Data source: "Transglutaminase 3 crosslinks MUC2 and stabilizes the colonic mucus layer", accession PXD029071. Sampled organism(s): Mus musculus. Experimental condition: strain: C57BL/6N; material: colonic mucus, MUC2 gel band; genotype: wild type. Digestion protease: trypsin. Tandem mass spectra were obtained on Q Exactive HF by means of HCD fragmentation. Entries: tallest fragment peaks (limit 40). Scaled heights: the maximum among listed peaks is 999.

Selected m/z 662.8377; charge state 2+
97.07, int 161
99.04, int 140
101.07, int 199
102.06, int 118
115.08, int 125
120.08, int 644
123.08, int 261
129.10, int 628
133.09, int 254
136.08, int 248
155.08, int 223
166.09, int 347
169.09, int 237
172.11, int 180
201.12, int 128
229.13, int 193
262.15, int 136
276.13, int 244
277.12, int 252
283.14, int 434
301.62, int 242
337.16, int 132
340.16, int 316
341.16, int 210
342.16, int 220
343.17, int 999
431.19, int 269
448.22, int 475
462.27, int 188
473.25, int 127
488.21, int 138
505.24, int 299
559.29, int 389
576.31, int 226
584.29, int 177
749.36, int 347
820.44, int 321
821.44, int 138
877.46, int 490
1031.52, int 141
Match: KVAYNPFGPGQF (secure)
Modifications: none
Calculated monoisotopic mass: 1323.6612 Da
Mass error: -0.2 ppm
Bonds covered: 6 of 11
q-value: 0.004
Taxon: Mus musculus
Neutral mass: 1323.661 Da
Ion assignments: 166.09 -> y1, 448.22 -> y4, 505.24 -> y5, 749.36 -> y7, 462.27 -> b4, 576.31 -> b5, 820.44 -> b7, 877.46 -> b8, 1031.52 -> b10, 276.13 -> y2-H2O, 277.12 -> y2-NH3, 431.19 -> y4-NH3, 488.21 -> y5-NH3, 559.29 -> b5-NH3, 155.08 -> internal GP, 283.14 -> internal PGQ, 340.16 -> internal GPGQ, 584.29 -> internal PFGPGQ, 101.07 -> imm. Q, 120.08 -> imm. F, 136.08 -> imm. Y